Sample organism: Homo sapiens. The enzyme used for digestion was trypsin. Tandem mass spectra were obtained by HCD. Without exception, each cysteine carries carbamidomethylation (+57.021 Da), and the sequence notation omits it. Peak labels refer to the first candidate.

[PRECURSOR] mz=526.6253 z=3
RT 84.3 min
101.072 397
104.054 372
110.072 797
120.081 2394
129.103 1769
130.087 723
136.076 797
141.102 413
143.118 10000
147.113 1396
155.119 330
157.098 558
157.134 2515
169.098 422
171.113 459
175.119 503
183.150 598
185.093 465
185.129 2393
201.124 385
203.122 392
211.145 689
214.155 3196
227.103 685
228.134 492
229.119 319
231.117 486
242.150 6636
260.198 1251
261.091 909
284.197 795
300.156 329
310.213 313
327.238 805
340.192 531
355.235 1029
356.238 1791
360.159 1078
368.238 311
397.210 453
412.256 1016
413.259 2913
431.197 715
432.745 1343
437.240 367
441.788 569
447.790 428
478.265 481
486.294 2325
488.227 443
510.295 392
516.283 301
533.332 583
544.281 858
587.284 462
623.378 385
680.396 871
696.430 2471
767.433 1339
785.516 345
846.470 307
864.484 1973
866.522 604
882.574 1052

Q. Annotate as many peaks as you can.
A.
  157.134 a(2)
  120.081 immonium F
  185.129 b(2)
  864.484 y(8)
  129.103 y(1)-H2O
  147.113 y(1)
  432.745 y(8)²⁺
  767.433 y(7)
  260.198 y(2)
  360.159 VME internal
  680.396 y(6)
  544.281 b(5)
  284.197 b(3)
  130.087 y(1)-NH3
  431.197 AVME internal
  533.332 y(5)
  397.210 EVAP internal
  104.054 immonium M
  300.156 EVA internal
  846.470 y(8)-H2O
  516.283 a(5)

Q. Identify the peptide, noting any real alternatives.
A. LAVMEVAPSFSSVLK, 0.99

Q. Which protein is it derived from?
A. Myosin light chain kinase, smooth muscle (MYLK, Q15746), residues 507 to 521.

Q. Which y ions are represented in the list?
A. y1, y2, y5, y6, y7 and y8.

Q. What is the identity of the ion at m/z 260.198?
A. m/z: 260.198 | Ion: y(2) | Description: the last 2 residues (LK), charge 1+

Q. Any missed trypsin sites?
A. Count: 0.